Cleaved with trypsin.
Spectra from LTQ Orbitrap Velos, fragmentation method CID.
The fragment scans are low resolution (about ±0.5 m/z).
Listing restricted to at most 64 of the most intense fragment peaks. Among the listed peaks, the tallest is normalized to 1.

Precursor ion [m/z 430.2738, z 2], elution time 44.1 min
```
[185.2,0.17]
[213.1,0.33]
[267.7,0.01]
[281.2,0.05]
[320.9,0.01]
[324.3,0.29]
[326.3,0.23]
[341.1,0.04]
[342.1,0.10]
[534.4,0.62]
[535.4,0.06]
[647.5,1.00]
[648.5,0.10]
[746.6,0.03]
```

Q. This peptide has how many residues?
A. 7 amino acid residues.

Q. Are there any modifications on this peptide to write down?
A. None.

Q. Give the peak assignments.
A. y4+ (534.4), y5+ +L (647.5), y5++ (324.3), y6+ +V (746.6), b2+ +IV (213.1), b3+ +L (326.3), a2+ (185.2), y4+ 13C (535.4), y5+ 13C (648.5)

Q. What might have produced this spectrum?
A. IVLPYVR
Confidence in the match: 98%

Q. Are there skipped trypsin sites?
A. No, none.

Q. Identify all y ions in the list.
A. y4, y5 and y6.

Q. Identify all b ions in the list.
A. b2 and b3.